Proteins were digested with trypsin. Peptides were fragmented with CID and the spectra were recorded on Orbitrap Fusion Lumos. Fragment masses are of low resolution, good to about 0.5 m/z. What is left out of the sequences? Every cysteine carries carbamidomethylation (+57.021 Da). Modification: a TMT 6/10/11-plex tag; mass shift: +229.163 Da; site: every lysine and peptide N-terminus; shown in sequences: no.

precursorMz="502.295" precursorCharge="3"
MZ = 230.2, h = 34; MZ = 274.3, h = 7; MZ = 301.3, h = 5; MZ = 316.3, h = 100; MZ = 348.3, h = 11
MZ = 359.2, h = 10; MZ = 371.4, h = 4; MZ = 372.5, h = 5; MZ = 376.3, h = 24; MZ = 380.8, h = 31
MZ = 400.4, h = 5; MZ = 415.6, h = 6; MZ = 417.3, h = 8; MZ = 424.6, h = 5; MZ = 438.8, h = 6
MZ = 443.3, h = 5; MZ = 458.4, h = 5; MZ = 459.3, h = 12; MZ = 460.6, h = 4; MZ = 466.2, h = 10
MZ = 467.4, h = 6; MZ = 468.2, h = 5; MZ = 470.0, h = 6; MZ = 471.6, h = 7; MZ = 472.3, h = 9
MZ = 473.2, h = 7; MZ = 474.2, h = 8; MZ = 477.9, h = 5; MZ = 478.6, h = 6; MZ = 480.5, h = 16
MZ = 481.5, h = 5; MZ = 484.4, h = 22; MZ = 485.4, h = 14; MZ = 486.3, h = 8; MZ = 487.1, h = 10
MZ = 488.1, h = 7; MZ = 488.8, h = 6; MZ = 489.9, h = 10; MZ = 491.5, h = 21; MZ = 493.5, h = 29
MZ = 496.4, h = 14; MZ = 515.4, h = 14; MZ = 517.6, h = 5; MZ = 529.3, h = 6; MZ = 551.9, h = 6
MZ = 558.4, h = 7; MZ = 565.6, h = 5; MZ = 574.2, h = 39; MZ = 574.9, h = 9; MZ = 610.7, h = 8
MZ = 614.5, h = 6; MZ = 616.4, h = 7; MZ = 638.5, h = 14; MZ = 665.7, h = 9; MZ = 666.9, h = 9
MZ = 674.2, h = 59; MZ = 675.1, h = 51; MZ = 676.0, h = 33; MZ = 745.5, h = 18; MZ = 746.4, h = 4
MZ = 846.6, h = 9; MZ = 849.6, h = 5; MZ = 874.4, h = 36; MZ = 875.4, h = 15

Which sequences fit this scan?
ELGSEEVRK (0.99)

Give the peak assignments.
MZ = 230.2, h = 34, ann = ?; MZ = 274.3, h = 7, ann = ?; MZ = 301.3, h = 5, ann = ?; MZ = 316.3, h = 100, ann = y3^2; MZ = 348.3, h = 11, ann = ?
MZ = 359.2, h = 10, ann = b1; MZ = 371.4, h = 4, ann = ?; MZ = 372.5, h = 5, ann = ?; MZ = 376.3, h = 24, ann = y1; MZ = 380.8, h = 31, ann = y4^2
MZ = 400.4, h = 5, ann = ?; MZ = 415.6, h = 6, ann = ?; MZ = 417.3, h = 8, ann = ?; MZ = 424.6, h = 5, ann = ?; MZ = 438.8, h = 6, ann = ?
MZ = 443.3, h = 5, ann = ?; MZ = 458.4, h = 5, ann = ?; MZ = 459.3, h = 12, ann = ?; MZ = 460.6, h = 4, ann = ?; MZ = 466.2, h = 10, ann = ?
MZ = 467.4, h = 6, ann = ?; MZ = 468.2, h = 5, ann = ?; MZ = 470.0, h = 6, ann = ?; MZ = 471.6, h = 7, ann = ?; MZ = 472.3, h = 9, ann = b2
MZ = 473.2, h = 7, ann = ?; MZ = 474.2, h = 8, ann = ?; MZ = 477.9, h = 5, ann = ?; MZ = 478.6, h = 6, ann = ?; MZ = 480.5, h = 16, ann = ?
MZ = 481.5, h = 5, ann = ?; MZ = 484.4, h = 22, ann = ?; MZ = 485.4, h = 14, ann = ?; MZ = 486.3, h = 8, ann = ?; MZ = 487.1, h = 10, ann = b7^2
MZ = 488.1, h = 7, ann = ?; MZ = 488.8, h = 6, ann = ?; MZ = 489.9, h = 10, ann = ?; MZ = 491.5, h = 21, ann = ?; MZ = 493.5, h = 29, ann = ?
MZ = 496.4, h = 14, ann = prec-18^3; MZ = 515.4, h = 14, ann = y2-17; MZ = 517.6, h = 5, ann = ?; MZ = 529.3, h = 6, ann = b3; MZ = 551.9, h = 6, ann = ?
MZ = 558.4, h = 7, ann = ?; MZ = 565.6, h = 5, ann = ?; MZ = 574.2, h = 39, ann = y8^2; MZ = 574.9, h = 9, ann = ?; MZ = 610.7, h = 8, ann = ?
MZ = 614.5, h = 6, ann = ?; MZ = 616.4, h = 7, ann = b4; MZ = 638.5, h = 14, ann = ?; MZ = 665.7, h = 9, ann = ?; MZ = 666.9, h = 9, ann = ?
MZ = 674.2, h = 59, ann = ?; MZ = 675.1, h = 51, ann = ?; MZ = 676.0, h = 33, ann = ?; MZ = 745.5, h = 18, ann = b5; MZ = 746.4, h = 4, ann = b5 isotope
MZ = 846.6, h = 9, ann = ?; MZ = 849.6, h = 5, ann = ?; MZ = 874.4, h = 36, ann = b6; MZ = 875.4, h = 15, ann = b6 isotope

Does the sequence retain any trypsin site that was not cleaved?
The missed-cleavage count is 1, with no cut after R8.

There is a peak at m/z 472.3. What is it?
Peak m/z 472.3 -> b2: the first 2 residues (EL), charge 1+.